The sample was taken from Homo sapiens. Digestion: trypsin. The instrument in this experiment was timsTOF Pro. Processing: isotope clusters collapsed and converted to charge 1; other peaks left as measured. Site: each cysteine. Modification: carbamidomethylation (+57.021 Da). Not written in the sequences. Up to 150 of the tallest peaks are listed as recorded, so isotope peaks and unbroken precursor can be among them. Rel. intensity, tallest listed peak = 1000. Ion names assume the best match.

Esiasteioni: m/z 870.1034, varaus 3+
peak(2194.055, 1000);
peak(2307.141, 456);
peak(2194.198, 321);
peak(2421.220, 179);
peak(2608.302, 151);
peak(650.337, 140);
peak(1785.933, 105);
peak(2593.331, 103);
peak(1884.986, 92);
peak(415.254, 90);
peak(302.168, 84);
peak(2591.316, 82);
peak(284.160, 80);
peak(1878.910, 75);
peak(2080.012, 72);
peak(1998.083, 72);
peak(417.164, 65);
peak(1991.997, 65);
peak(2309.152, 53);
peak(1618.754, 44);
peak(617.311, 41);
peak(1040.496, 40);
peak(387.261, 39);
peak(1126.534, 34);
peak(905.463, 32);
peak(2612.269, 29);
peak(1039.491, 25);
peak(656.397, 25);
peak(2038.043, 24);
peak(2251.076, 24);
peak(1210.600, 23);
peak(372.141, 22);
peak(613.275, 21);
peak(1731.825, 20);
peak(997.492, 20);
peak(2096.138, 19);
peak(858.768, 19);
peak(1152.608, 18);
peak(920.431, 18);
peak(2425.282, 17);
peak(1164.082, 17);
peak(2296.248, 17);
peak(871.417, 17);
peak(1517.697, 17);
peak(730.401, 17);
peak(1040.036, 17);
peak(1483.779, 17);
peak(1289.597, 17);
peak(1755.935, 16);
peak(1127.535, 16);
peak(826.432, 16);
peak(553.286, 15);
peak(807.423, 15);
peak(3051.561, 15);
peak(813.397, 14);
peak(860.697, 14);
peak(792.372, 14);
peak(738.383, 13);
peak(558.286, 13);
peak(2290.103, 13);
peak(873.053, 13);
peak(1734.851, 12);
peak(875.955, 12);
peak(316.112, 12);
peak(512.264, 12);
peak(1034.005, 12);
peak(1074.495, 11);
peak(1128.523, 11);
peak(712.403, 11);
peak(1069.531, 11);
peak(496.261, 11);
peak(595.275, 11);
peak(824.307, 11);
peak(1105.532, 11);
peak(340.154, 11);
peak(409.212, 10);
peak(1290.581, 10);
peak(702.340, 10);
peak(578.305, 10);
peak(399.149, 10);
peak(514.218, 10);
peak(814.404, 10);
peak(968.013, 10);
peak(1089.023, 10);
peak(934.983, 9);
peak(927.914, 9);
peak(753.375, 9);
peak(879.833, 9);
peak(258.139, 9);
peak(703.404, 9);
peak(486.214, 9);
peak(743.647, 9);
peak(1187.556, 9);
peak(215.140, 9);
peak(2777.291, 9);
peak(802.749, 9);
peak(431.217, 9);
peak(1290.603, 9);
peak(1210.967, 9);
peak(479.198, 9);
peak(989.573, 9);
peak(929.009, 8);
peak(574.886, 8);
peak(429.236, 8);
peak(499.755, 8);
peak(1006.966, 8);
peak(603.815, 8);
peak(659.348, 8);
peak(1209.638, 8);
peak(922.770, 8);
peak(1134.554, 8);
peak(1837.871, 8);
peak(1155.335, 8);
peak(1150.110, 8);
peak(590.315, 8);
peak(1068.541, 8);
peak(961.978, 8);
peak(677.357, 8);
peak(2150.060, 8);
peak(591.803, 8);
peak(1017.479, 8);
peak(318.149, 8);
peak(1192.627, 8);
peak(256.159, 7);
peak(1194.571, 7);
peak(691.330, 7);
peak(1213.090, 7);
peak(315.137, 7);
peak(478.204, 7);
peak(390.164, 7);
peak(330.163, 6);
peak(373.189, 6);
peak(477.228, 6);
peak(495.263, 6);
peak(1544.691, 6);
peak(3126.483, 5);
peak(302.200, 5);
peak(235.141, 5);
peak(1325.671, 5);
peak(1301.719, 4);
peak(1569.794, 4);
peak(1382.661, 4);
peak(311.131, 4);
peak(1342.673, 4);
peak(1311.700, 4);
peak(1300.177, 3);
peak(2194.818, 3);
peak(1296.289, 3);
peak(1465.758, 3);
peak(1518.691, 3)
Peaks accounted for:
* 496.261 = y4
* 553.286 = y5
* 650.337 = y6
* 813.397 = y7
* 1039.491 = y9
* 1126.534 = y10
* 1289.597 = y11
* 1517.697 = y13
* 1618.754 = y14
* 1731.825 = y15
* 1878.910 = y16
* 1991.997 = y17
* 2194.055 = y19
* 2307.141 = y20
* 1210.600 = y21++
* 302.168 = b3
* 415.254 = b4
* 617.311 = b6
* 730.401 = b7
* 1569.794 = b14
* 1089.023 = y19-NH3++
* 2290.103 = y20-NH3
* 284.160 = b3-H2O
* 512.264 = b5-H2O
* 1301.719 = b12-H2O
* 1465.758 = b13-NH3
* 2038.043 = b18-H2O
* 387.261 = a4
* 2608.302 = parent
* 215.140 = internal-TL
* 330.163 = internal-LTD
* 390.164 = internal-PEY
* 429.236 = internal-LIN[Deamidated]S
* 814.404 = y7 M+1
* 1127.535 = y10 M+1
* 1290.603 = y11 M+1
* 1518.691 = y13 M+1
Possible peptides:
1. STLIN[Deamidated]SLFLTDLYSPEYPGPSHR | low
Observed mass: 2607.288 Da